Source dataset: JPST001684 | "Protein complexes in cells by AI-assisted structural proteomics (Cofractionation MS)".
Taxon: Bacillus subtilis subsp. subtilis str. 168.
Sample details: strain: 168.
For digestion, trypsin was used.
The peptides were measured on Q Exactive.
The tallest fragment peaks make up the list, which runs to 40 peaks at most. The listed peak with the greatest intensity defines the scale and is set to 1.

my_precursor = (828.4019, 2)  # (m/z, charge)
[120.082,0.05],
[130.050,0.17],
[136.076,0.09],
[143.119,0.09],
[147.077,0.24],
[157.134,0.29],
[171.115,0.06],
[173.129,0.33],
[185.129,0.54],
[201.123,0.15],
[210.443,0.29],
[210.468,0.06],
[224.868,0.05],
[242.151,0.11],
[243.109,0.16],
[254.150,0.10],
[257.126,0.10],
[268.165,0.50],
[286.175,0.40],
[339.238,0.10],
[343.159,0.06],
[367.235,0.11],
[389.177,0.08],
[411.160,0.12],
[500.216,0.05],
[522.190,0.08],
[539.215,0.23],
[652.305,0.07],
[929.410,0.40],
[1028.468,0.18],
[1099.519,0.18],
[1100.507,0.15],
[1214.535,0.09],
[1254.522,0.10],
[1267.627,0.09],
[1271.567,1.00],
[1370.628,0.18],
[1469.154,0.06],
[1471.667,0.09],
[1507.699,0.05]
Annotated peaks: no assignments
Rank 1: none found
Precursor neutral mass: 1654.789 Da